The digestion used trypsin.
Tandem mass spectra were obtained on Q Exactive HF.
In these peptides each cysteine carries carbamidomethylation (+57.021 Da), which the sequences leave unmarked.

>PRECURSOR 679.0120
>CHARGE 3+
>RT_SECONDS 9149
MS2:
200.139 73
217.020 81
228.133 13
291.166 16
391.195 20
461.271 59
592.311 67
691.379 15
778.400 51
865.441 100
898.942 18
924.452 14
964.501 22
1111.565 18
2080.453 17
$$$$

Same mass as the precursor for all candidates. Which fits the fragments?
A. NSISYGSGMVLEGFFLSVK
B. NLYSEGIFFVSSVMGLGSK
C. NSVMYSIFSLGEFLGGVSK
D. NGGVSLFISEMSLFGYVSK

Answer: B

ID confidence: secure, 99%
Labelled peaks:
| m/z | ion |
|---|---|
| 200.139 | a2 |
| 228.133 | b2 |
| 291.166 | y3 |
| 391.195 | b3 |
| 461.271 | y5 |
| 592.311 | y6 |
| 691.379 | y7 |
| 778.400 | y8 |
| 865.441 | y9 |
| 924.452 | b8 |
| 964.501 | y10 |
| 1111.565 | y11 |